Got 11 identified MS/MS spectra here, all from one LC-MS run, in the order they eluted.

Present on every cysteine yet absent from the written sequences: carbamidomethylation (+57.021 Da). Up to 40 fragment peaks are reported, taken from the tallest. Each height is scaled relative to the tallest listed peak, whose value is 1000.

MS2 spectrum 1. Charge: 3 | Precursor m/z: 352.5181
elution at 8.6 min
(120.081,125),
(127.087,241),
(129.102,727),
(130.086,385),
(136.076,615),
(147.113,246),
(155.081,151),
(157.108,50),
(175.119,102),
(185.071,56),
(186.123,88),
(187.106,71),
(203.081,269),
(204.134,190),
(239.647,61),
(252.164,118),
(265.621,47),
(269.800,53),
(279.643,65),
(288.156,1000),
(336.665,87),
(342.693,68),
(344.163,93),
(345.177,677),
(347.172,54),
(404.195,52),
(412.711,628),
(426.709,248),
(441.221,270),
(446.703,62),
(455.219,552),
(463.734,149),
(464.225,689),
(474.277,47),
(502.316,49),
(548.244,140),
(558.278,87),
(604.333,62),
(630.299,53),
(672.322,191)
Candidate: RRFDNYGK, probability 0.99
Modified residues: none; Chemical formula: C46H70N16O13; Calculated monoisotopic mass: 1054.5308 Da; Error: +1.6 ppm; Observed mass: 1054.532 Da
Fragment annotation: 288.156 b4²⁺, 129.102 y1-H2O, 345.177 b5²⁺, 136.076 immonium Y, 455.219 b7²⁺, 130.086 y1-NH3, 426.709 b6²⁺, 147.113 y1, 672.322 b5-NH3, 204.134 y2, 120.081 immonium F, 186.123 y2-H2O, 336.665 b5-NH3²⁺, 558.278 b4-NH3, 187.106 y2-NH3, 279.643 b4-NH3²⁺, 446.703 b7-NH3²⁺, 157.108 b2²⁺

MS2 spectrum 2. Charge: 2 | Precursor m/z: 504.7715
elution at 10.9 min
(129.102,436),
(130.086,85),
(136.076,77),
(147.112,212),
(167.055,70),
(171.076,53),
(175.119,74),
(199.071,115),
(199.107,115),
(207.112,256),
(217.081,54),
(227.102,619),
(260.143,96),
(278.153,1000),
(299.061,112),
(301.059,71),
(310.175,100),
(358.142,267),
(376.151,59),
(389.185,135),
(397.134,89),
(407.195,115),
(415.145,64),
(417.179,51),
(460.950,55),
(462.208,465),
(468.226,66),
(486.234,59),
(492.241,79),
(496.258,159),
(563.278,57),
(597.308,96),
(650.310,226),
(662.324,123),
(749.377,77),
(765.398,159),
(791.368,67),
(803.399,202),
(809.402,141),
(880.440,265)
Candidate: KAEELQYK, probability 0.99
Modified residues: none; Chemical formula: C45H73N11O15; Calculated monoisotopic mass: 1007.5288 Da; Error: -0.3 ppm; Observed mass: 1007.528 Da
Fragment annotation: 129.102 y1-H2O, 880.440 y7, 147.112 y1, 496.258 parent-NH3²⁺, 809.402 y6, 310.175 y2, 130.086 y1-NH3, 136.076 immonium Y

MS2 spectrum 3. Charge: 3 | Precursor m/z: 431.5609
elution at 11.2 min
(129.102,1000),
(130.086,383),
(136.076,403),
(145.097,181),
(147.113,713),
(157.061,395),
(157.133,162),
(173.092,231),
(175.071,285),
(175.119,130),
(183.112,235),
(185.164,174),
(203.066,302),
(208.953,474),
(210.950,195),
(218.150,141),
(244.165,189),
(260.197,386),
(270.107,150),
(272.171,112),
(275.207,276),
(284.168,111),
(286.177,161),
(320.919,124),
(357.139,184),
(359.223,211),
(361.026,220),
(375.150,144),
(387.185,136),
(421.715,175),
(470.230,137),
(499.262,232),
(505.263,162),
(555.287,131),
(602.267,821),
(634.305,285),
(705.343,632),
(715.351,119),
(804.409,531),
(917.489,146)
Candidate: KILM[Oxidation]YESQHK, probability 0.90
Modified residues: oxidation on M4; Chemical formula: C57H93N15O17S; Calculated monoisotopic mass: 1291.6595 Da; Error: +1.1 ppm; Observed mass: 1291.661 Da
Fragment annotation: 129.102 y1-H2O, 147.113 y1, 136.076 immonium Y, 130.086 y1-NH3, 499.262 y4, 505.263 b8²⁺, 387.185 y6-H2O²⁺, 284.168 y2

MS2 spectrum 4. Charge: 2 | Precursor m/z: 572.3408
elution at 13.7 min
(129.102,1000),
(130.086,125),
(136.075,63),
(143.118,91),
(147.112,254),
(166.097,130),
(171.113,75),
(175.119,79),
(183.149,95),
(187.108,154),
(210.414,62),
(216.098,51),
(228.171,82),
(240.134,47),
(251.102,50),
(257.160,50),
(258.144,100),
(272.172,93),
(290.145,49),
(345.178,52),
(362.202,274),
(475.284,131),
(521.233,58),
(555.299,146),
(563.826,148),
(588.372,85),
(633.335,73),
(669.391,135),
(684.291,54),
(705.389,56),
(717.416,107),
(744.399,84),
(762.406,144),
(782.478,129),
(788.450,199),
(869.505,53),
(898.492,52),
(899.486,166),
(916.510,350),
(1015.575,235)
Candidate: KVQAEIISQK, probability 0.99
Modified residues: none; Chemical formula: C50H90N14O16; Calculated monoisotopic mass: 1142.6659 Da; Error: +1.0 ppm; Observed mass: 1142.667 Da
Fragment annotation: 129.102 y1-H2O, 916.510 y8, 362.202 y3, 147.112 y1, 1015.575 y9, 788.450 y7, 899.486 y8-NH3, 563.826 parent-NH3²⁺, 669.391 b6, 475.284 y4, 782.478 b7, 130.086 y1-NH3, 717.416 y6, 258.144 y2-NH3, 588.372 y5, 228.171 b2, 869.505 b8, 345.178 y3-NH3, 898.492 y8-H2O, 216.098 internal SQ, 257.160 y2-H2O

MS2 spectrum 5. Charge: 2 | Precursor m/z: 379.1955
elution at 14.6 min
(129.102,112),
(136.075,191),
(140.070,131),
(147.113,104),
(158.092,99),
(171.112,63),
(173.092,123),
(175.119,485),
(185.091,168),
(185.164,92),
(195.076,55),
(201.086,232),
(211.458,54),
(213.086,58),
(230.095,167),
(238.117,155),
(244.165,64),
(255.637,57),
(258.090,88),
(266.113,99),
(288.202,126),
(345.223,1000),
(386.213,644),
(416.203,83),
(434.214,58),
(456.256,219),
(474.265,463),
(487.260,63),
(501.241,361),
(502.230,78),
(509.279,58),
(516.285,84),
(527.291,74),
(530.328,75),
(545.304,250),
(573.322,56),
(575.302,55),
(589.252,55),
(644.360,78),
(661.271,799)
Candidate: [Gln->pyro-Glu]-QTAEGLR, probability 0.99
Modified residues: cyclisation to pyroglutamate on the N-terminus; Chemical formula: C31H52N10O12; Calculated monoisotopic mass: 756.3766 Da; Error: -0.2 ppm; Protein's organism: Arabidopsis thaliana; Observed mass: 756.376 Da
Fragment annotation: 345.223 y3, 175.119 y1, 474.265 y4, 545.304 y5, 201.086 internal AE, 456.256 y4-H2O, 185.091 a2, 288.202 y2, 173.092 internal TA, 158.092 y1-NH3, 266.113 b3-H2O, 527.291 y5-H2O, 171.112 internal GL, 213.086 b2, 195.076 b2-H2O

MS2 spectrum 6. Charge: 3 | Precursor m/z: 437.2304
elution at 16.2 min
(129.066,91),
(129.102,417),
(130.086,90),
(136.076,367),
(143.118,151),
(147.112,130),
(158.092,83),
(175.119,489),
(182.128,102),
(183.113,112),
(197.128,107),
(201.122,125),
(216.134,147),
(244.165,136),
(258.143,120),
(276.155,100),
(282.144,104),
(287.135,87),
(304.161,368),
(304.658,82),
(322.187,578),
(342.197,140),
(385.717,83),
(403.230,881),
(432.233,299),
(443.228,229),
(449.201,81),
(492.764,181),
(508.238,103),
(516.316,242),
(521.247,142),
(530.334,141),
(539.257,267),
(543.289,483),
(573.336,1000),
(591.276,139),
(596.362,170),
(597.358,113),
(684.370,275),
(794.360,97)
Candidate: SKEYTQGLVER, probability 0.99
Modified residues: none; Chemical formula: C56H92N16O20; Calculated monoisotopic mass: 1308.6674 Da; Error: +1.5 ppm; Observed mass: 1308.669 Da
Fragment annotation: 573.336 y5, 403.230 y3, 175.119 y1, 304.161 y2, 136.076 immonium Y, 684.370 y6-NH3, 516.316 y4, 216.134 b2, 342.197 y6-H2O²⁺, 591.276 b5-H2O, 258.143 internal KE, 508.238 b4, 794.360 b7, 287.135 y2-NH3, 158.092 y1-NH3

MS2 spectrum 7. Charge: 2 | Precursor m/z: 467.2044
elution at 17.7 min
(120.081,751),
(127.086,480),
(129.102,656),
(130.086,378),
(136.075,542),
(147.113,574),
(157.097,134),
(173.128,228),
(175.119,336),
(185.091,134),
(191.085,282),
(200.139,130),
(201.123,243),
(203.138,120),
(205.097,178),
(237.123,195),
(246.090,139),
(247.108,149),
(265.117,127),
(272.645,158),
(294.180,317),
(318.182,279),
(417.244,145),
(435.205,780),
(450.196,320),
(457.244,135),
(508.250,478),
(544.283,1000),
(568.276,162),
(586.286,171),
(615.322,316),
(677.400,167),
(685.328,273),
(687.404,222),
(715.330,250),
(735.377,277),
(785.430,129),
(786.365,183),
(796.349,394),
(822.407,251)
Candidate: M[Oxidation]AEEYFK, probability 0.99
Modified residues: oxidation on M1; Chemical formula: C42H60N8O14S; Calculated monoisotopic mass: 932.3950 Da; Error: -0.8 ppm; Protein's organism: Arabidopsis thaliana; Observed mass: 932.394 Da
Fragment annotation: 435.205 parent-CH4SO²⁺, 120.081 immonium F, 129.102 y1-H2O, 147.113 y1, 136.075 immonium Y, 130.086 y1-NH3, 294.180 y2, 191.085 a2, 715.330 y5, 786.365 y6, 586.286 y4, 568.276 y4-H2O, 457.244 y3

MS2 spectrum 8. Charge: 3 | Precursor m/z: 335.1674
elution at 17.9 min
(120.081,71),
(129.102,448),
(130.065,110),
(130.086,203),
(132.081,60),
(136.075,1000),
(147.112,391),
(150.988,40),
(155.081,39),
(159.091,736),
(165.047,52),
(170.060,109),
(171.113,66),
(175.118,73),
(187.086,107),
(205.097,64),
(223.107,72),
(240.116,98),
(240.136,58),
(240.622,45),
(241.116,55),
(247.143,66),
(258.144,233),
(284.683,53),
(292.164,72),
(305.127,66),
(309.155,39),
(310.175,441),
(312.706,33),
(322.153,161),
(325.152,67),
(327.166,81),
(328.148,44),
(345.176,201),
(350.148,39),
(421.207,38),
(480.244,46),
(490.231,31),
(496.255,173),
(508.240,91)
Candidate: KESYWYK, probability 0.99
Modified residues: none; Chemical formula: C49H66N10O13; Calculated monoisotopic mass: 1002.4811 Da; Error: -0.7 ppm; Observed mass: 1002.480 Da
Fragment annotation: 136.075 immonium Y, 159.091 immonium W, 129.102 y1-H2O, 310.175 y2, 147.112 y1, 258.144 b2, 130.086 y1-NH3, 345.176 b3, 496.255 y3, 322.153 internal YW-CO, 240.116 y3-NH3²⁺, 508.240 b4, 327.166 b3-H2O, 292.164 y2-H2O, 240.136 b2-H2O, 241.116 b2-NH3, 480.244 a4, 328.148 b3-NH3, 350.148 internal YW, 490.231 b4-H2O

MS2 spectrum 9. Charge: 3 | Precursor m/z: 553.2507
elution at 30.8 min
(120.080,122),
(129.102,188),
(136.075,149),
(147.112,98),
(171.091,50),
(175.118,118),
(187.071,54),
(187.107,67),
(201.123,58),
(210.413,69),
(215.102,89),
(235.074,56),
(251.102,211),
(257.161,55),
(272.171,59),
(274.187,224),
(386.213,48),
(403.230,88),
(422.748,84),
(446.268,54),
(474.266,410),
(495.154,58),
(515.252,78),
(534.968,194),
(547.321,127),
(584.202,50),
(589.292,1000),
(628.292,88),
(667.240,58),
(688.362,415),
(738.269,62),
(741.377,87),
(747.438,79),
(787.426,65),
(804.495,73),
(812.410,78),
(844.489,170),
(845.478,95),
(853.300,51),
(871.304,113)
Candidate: DYSM[Oxidation]ATADVVDAEVR, probability 0.99
Modified residues: oxidation on M4; Chemical formula: C68H108N18O28S; Calculated monoisotopic mass: 1656.7301 Da; Error: +0.1 ppm; Observed mass: 1656.730 Da
Fragment annotation: 589.292 y5, 688.362 y6, 474.266 y4, 274.187 y2, 251.102 a2, 136.075 immonium Y, 175.118 y1, 871.304 b8, 215.102 internal DV, 403.230 y3, 187.107 internal DV-CO, 787.426 y7, 738.269 b7-H2O, 495.154 b4-H2O, 667.240 b6-H2O, 235.074 internal SM[Oxidation], 257.161 y2-NH3, 187.071 internal AD, 853.300 b8-H2O, 584.202 b5

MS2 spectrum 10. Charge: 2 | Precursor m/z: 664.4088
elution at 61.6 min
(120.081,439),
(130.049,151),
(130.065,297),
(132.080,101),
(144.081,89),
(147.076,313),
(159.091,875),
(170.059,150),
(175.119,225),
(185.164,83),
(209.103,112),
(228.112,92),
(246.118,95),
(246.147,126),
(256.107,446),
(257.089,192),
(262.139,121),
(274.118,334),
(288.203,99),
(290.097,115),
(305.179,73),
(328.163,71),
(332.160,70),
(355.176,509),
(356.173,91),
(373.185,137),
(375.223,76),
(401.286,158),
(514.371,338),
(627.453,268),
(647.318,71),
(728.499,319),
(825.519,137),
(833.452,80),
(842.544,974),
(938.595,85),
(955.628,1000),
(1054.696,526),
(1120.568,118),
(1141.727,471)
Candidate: WSVLNTILLLR, probability 0.99
Modified residues: none; Chemical formula: C63H106N16O15; Calculated monoisotopic mass: 1326.8024 Da; Error: +0.5 ppm; Observed mass: 1326.803 Da
Fragment annotation: 955.628 y8, 842.544 y7, 159.091 immonium W, 1054.696 y9, 355.176 b3-H2O, 1141.727 y10, 256.107 b2-H2O, 514.371 y4, 274.118 b2, 728.499 y6, 627.453 y5, 175.119 y1, 401.286 y3, 825.519 y7-NH3, 373.185 b3, 288.203 y2, 938.595 y8-NH3

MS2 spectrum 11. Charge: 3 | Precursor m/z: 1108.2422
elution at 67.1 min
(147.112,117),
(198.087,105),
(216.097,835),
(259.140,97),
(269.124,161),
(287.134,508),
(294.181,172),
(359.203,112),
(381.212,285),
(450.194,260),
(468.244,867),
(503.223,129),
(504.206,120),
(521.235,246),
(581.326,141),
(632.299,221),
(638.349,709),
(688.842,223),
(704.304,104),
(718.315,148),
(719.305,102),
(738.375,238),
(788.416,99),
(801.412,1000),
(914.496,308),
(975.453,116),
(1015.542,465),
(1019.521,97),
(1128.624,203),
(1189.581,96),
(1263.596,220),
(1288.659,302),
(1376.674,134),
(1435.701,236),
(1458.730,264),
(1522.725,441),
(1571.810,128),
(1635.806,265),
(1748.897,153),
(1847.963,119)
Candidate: NTAYAGSAGSLAAAGLVVILSM[Oxidation]CLTIYGISSFK, probability 0.99
Modified residues: oxidation on M22; Chemical formula: C148H240N36O46S2; Calculated monoisotopic mass: 3321.6989 Da; Error: +1.8 ppm; Protein's organism: Arabidopsis thaliana; Observed mass: 3321.705 Da
Fragment annotation: 801.412 y7, 468.244 y4, 216.097 b2, 638.349 y6, 287.134 b3, 1015.542 y9, 1522.725 y13, 914.496 y8, 1288.659 y11, 381.212 y3, 1635.806 y14, 1458.730 b17-NH3, 450.194 b4, 521.235 b5, 1435.701 y12, 1263.596 b15, 1128.624 y10, 294.181 y2, 269.124 b3-H2O, 1748.897 y15, 718.315 b8-H2O, 581.326 y5, 1376.674 b16, 503.223 b5-H2O, 1571.810 y14-CH4SO, 504.206 b5-NH3, 1847.963 y16, 147.112 y1, 975.453 b11-H2O, 198.087 b2-H2O, 259.140 a3

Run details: The sample under study is from Arabidopsis thaliana. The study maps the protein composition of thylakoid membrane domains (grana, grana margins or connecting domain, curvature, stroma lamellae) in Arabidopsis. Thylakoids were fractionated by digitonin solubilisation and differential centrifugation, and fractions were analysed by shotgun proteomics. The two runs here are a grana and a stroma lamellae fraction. The digestion used trypsin. Precursors were fragmented using HCD; instrument: Q Exactive.